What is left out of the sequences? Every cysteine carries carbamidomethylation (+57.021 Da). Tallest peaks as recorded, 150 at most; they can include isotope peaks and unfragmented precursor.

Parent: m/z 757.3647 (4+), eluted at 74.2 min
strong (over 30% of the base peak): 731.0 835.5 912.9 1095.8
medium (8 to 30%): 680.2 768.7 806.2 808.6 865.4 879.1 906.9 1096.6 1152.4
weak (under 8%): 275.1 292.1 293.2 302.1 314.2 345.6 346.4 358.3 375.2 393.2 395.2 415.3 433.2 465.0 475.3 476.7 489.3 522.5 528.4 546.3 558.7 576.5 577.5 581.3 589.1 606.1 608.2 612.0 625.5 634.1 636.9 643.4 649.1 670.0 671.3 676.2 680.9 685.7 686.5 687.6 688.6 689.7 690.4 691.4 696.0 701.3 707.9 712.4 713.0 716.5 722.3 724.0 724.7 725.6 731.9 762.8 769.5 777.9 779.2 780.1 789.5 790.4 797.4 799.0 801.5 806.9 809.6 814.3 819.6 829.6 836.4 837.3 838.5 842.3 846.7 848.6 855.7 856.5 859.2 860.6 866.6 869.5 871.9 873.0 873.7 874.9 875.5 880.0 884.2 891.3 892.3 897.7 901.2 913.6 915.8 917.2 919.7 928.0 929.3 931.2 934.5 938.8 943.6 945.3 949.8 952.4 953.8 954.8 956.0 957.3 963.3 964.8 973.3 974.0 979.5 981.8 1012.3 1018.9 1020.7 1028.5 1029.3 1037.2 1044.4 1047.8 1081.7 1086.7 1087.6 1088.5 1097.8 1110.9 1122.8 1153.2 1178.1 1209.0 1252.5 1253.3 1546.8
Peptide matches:
- YQTMSILPMELYKEFAEYVTNHYR: 99%
PTMs: none; Molecular formula: C139H204N32O40S2; Theoretical neutral mass: 3025.4354 Da; Intensity explained: 58%; Residues the ladder does not order: Y1-Q2, P8-M9, K13-F15, A16-E17, N21-R24
Explained peaks:
  292.1 b2
  375.2 b3-H2O
  589.1 y4
  690.4 y5
  691.4 y5 isotope
  731.0 y17 3+
  768.7 y18 3+
  779.2 y12 2+
  789.5 y6
  790.4 y6 isotope
  806.2 y19 3+
  835.5 y20 3+
  860.6 y13 2+
  879.1 y21 3+
  906.9 y22-NH3 3+ or y22-H2O 3+
  912.9 y22 3+
  917.2 y14 2+
  952.4 y7
  981.8 y15 2+
  1095.8 y17 2+
  1152.4 y9
  1252.5 y20 2+

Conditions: The study covers Mus musculus and Rattus norvegicus. Sample conditions: material: brain membrane fraction; genotype: NRX3 knockout; treatment: affinity purification with anti-NRX3; method: Orbitrap Elite, CID top10. Digestion was done with trypsin. The experiment used CID for fragmentation. Fragment m/z values are accurate only to about 0.5.